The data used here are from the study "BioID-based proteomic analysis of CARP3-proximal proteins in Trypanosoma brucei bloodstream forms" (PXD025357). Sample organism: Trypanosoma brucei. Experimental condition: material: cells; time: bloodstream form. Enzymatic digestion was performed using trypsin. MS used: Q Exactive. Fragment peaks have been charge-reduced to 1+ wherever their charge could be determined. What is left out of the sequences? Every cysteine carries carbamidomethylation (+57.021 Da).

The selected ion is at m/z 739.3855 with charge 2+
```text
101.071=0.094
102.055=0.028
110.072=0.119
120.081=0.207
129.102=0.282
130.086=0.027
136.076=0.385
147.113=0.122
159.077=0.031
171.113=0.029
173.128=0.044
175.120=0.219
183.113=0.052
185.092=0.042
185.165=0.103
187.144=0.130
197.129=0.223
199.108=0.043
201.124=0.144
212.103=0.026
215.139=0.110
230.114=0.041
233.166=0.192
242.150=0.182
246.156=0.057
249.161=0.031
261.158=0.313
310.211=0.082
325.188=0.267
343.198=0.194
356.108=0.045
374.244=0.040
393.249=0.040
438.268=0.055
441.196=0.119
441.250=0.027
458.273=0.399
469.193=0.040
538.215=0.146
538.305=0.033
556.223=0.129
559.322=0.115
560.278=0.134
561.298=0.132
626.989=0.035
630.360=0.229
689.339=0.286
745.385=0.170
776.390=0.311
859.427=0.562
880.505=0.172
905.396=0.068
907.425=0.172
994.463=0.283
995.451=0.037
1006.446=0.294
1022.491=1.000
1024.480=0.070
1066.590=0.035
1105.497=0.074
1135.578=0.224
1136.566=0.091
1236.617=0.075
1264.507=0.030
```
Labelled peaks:
y1: 175.12
y4: 458.27
y5: 559.32
y6: 630.36
y7: 745.39
y8: 859.43
y9: 1022.49
y10: 1135.58
y11: 1236.62
b3: 242.15
b4: 343.20
y4-NH3: 441.25
b4-H2O: 325.19
b5-H2O: 438.27
a2: 101.07
internal TP-CO: 171.11
internal LT-CO: 187.14
internal PV: 197.13
internal TP: 199.11
internal LT: 215.14
immonium Y: 136.08
Sequences that fit:
* GALTLYNDATPVSR	secure
Formula: C64H104N18O22 | Calculated mass: 1476.7573 Da | Precursor mass error: -0.5 ppm | Cleavages seen: 9 of 13 | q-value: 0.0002 | From protein: glutamine--fructose-6-phosphate transaminase (isomerizing) (Tb07.10C21.470, Q582H1)